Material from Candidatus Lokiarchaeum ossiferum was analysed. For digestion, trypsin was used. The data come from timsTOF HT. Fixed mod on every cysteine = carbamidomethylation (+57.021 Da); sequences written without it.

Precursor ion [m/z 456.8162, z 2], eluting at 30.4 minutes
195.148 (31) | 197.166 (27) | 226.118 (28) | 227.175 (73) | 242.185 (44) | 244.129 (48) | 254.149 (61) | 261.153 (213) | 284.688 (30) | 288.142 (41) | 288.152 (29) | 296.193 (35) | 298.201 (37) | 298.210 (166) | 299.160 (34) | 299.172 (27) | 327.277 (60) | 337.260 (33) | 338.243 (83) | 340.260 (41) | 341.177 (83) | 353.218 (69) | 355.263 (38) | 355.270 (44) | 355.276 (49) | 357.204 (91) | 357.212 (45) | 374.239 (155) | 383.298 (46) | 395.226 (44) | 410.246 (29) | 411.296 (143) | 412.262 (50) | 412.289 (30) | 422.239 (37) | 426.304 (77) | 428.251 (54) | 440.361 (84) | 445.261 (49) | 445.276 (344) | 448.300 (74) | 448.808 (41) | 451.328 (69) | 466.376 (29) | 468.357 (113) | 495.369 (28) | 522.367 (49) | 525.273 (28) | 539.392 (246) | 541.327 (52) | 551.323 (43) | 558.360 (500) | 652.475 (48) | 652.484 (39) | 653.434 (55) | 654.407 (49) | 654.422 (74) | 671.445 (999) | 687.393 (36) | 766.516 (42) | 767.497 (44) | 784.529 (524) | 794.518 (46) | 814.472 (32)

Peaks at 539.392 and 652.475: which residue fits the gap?
The residue matching the gap of 113.083 is leucine or isoleucine (L/I), residue mass 113.084.

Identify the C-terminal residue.
Lysine (K)

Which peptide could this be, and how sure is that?
KIILAINK 99%

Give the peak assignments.
mz,ion
227.175,internal II
242.185,b(2)+
244.129,y(2)-NH3+
261.153,y(2)+
298.210,internal ILA
299.172,internal AIN
327.277,a(3)+
337.260,b(3)-H2O+
338.243,b(3)-NH3+
340.260,internal IIL
355.270,b(3)+
357.212,y(3)-NH3+
374.239,y(3)+
411.296,internal IILA
428.251,y(4)-NH3+
440.361,a(4)+
445.276,y(4)+
448.300,prec-NH3++
451.328,b(4)-NH3+
468.357,b(4)+
522.367,b(5)-NH3+
539.392,b(5)+
558.360,y(5)+
652.475,b(6)+
654.422,y(6)-NH3+
671.445,y(6)+
766.516,b(7)+
767.497,y(7)-NH3+
784.529,y(7)+